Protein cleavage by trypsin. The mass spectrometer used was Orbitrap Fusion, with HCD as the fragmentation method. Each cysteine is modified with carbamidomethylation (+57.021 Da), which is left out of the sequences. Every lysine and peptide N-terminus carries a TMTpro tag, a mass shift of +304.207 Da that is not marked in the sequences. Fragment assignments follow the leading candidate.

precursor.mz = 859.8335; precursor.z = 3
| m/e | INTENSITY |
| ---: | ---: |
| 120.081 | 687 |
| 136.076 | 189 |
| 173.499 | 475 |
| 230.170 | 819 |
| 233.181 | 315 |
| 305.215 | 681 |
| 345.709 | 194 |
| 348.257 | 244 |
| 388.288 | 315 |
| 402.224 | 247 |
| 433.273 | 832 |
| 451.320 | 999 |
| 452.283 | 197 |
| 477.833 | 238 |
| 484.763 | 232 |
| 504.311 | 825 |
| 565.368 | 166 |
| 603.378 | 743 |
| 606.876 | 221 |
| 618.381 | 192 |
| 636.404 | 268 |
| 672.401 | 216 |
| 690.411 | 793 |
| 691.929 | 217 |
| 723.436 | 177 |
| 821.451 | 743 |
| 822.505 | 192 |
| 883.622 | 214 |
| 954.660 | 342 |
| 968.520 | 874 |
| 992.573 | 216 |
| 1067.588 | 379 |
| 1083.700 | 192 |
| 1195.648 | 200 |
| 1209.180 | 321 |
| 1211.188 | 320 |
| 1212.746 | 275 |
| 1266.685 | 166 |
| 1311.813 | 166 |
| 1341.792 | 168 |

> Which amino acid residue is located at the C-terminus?
Lysine, symbol K.

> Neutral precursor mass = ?
Result 2576.479 Da; calc: (m/z − 1.00728) × 3.

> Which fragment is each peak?
y1 +K 451.32
y2 +K 883.62
y3 +A 954.66
y3++ 477.83
y4 +E 1083.70
y5 +E 1212.75
y5++ 606.88
y6 +V 1311.81
y7++ +A 691.93
b1 +Q 433.27
b2 +A 504.31
b3 +V 603.38
b4 +S 690.41
b5 +M 821.45
b6 +F 968.52
b7 +V 1067.59
b8 +Q 1195.65
b9 +A 1266.69
b4-H2O 672.40
imm F 120.08
whole tag 305.22

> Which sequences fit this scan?
  QAVSMFVQAVEEAKK: very strong

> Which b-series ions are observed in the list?
b1, b2, b3, b4, b5, b6, b7, b8 and b9.

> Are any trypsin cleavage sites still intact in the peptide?
Cleavage was missed after K14, for a total of 1.

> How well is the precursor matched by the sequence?
The expected m/z is 859.8345, making the error -1.2 ppm.

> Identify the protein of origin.
Alpha-aminoadipic semialdehyde dehydrogenase (Aldh7a1, Q64057), residues 376 to 390.